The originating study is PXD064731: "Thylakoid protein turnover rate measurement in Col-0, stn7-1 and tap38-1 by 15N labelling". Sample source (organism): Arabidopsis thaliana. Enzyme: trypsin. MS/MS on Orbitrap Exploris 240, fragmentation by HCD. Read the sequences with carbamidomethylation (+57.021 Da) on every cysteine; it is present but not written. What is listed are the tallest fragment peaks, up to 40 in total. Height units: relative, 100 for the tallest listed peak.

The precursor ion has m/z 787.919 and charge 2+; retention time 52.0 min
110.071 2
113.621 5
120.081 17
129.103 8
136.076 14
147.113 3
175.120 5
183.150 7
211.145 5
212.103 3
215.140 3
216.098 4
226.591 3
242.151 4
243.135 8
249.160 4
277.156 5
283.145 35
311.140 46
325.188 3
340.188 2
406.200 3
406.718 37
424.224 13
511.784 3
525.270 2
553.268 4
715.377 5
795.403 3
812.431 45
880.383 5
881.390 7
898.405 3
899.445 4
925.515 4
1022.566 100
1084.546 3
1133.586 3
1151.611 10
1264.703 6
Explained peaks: 175.12 [y1]; 715.38 [y7]; 812.43 [y8]; 406.72 [y8^2]; 925.52 [y9]; 1022.57 [y10]; 511.78 [y10^2]; 1151.61 [y11]; 1264.70 [y12]; 311.14 [b2]; 424.22 [b3]; 553.27 [b4]; 795.40 [y8-NH3]; 283.15 [a2]; 525.27 [a4]; 183.15 [int PL-CO]; 211.15 [int PL]; 215.14 [int LQ[Deamidated]-CO]; 243.14 [int LQ[Deamidated]]; 249.16 [int YL-CO]; 277.16 [int YL]; 340.19 [int LQ[Deamidated]P]; 406.20 [int YLQ[Deamidated]]; 120.08 [imm. F]; 136.08 [imm. Y]
Match: FYLQ[Deamidated]PLPPTEAAAR
Reliability: almost certain
Matched intensity: 86% | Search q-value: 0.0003 | Stretches of unproven order: F1-Y2, P8-A13